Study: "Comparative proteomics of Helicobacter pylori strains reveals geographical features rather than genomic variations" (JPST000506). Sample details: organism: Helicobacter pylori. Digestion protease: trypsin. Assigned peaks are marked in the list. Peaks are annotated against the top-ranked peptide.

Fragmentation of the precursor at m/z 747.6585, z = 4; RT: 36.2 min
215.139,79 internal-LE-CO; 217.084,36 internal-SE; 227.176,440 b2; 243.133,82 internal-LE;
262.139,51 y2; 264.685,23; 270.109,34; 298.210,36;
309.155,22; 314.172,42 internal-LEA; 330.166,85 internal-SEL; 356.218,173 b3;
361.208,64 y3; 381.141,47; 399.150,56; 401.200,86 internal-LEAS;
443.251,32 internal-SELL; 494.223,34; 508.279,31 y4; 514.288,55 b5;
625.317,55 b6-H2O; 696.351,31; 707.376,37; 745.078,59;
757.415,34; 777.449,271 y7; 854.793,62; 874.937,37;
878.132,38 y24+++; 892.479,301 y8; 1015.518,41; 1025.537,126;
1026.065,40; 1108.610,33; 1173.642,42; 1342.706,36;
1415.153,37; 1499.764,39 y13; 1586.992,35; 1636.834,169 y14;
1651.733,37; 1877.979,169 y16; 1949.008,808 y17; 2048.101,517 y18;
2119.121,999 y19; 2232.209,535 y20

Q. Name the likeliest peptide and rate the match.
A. ILEASELLAVAIQHEIDHLN(deam)GVLFVDK, confident

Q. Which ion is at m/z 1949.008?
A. The ion at m/z 1949.008 is y17, corresponding to the last 17 residues (AIQHEIDHLNGVLFVDK), charge 1+.

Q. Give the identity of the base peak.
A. That's y19 at m/z 2119.121, in other words the last 19 residues (AVAIQHEIDHLNGVLFVDK), charge 1+.

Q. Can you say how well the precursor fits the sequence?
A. The mass error is +1.1 ppm, as the calculated m/z is 747.6577.